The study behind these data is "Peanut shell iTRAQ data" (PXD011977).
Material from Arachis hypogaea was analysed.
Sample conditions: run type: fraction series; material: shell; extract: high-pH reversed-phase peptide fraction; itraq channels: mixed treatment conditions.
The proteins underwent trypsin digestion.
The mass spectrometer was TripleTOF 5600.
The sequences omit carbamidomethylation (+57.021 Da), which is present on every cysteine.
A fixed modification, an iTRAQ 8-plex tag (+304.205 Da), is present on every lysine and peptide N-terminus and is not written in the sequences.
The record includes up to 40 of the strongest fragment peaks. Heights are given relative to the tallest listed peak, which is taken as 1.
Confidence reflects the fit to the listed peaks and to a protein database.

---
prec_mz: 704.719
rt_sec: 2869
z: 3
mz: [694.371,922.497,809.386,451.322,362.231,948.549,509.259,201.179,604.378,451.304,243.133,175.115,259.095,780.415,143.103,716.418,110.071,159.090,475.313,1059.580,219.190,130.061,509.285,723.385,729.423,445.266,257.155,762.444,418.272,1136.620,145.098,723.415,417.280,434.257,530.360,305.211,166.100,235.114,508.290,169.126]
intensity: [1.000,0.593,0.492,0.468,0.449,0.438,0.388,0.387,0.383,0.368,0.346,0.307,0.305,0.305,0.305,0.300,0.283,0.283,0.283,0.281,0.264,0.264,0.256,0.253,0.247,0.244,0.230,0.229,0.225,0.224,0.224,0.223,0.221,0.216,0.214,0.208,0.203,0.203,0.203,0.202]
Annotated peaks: 159.090 immonium W; 362.231 b1; 508.290 y4; 509.285 y8-H2O(2+); 694.371 y5; 723.415 b4; 780.415 b5; 809.386 y6; 1059.580 b8-H2O; 1136.620 y9
Suggested sequence: GM(+15.99)LTGPVTILN(+0.98)WSFVR (90%)
Cleavages seen: 7 of 15
Observed mass: 2111.135 Da
Order not fixed by the main ion series: M2-T4, P6-V7, T8-L10, S13-R16